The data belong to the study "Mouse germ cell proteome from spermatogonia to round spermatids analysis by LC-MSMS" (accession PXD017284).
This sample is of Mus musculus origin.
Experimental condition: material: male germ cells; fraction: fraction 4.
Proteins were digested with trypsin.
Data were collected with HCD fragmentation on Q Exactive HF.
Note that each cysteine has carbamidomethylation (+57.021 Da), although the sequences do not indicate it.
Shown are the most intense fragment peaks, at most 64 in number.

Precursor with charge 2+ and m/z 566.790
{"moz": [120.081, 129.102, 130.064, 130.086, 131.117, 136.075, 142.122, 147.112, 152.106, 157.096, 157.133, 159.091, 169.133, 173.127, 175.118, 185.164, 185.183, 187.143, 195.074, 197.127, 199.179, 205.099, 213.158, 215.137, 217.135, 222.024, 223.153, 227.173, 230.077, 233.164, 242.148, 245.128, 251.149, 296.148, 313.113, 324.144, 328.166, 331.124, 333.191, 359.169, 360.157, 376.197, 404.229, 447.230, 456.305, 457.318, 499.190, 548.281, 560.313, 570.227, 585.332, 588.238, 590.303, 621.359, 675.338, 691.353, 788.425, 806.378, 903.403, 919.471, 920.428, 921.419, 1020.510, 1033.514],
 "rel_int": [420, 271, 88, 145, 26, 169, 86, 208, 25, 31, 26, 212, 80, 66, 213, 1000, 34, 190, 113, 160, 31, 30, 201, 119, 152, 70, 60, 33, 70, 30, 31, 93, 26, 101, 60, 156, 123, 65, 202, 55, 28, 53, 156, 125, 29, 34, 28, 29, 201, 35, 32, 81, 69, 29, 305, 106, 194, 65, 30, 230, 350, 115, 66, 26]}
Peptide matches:
#1 VINDTWAWK: confident
PTMs: none; Calculated monoisotopic mass: 1131.5713 Da; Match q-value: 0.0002; Precursor neutral mass: 1131.565 Da
Assignments: [(129.102, "y1-H2O"), (130.086, "y1-NH3"), (147.112, "y1"), (159.091, "immonium W"), (185.164, "a2"), (213.158, "b2"), (313.113, "int(NDT-H2O)"), (331.124, "int(NDT)"), (333.191, "y2"), (359.169, "int(TWA)"), (404.229, "y3"), (590.303, "y4"), (691.353, "y5"), (806.378, "y6"), (903.403, "y7-NH3"), (920.428, "y7"), (1033.514, "y8")]